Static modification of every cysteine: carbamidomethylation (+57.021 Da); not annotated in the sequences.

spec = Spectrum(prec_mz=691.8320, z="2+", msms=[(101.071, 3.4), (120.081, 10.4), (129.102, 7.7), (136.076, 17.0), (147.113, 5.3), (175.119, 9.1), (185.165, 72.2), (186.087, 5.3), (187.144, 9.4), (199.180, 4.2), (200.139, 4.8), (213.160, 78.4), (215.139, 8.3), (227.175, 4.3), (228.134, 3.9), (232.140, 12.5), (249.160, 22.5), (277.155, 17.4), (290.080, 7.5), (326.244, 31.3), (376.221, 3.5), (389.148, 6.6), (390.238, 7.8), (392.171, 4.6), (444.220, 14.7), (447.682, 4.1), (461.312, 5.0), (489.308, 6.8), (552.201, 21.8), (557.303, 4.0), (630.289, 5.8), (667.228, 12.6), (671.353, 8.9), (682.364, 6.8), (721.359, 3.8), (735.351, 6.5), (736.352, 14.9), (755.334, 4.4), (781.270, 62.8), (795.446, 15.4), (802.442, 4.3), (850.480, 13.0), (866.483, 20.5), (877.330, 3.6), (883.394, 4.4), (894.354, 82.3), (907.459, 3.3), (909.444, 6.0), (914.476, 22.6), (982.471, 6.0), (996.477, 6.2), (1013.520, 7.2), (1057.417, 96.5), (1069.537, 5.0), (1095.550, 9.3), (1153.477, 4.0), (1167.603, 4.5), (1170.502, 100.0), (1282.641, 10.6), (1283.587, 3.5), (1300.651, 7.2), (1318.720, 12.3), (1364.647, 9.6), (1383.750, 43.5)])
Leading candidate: VILYLNDCGCR, probability 0.99
PTMs: only the fixed ones
Elemental formula: C58H95N17O18S2
Monoisotopic mass: 1381.6482 Da
Error: +0.9 ppm
Intensity explained: 65%
Precursor neutral mass: 1381.649 Da
Residues whose order the peaks leave open: G9-C10
Fragment ions: 175.119 y1, 392.171 y3, 552.201 y4, 667.228 y5, 781.270 y6, 894.354 y7, 447.682 y7^2, 1057.417 y8, 1170.502 y9, 1283.587 y10, 213.160 b2, 326.244 b3, 489.308 b4, 877.330 y7-17, 1153.477 y9-17, 185.165 a2, 461.312 a4, 199.180 int(IL-28), 200.139 int(LN-28), 227.175 int(IL), 228.134 int(LN), 249.160 int(LY-28), 277.155 int(LY), 390.238 int(ILY), 136.076 immonium Y

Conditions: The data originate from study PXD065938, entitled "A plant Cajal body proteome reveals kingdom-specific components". Sample organism: Nicotiana benthamiana. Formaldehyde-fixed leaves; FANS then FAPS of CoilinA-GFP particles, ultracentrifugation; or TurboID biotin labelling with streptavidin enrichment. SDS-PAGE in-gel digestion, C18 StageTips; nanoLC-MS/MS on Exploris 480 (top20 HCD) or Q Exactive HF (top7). Recorded for this sample: material: leaf nuclear fractions and isolated Cajal bodies; extract: fluorescence-activated sorted nuclei and particles, crosslink reversed; method: label-free, Orbitrap Exploris 480, top20 HCD; pooled peak list. The protease used was trypsin. Note that fragments of known charge are reported as if singly charged.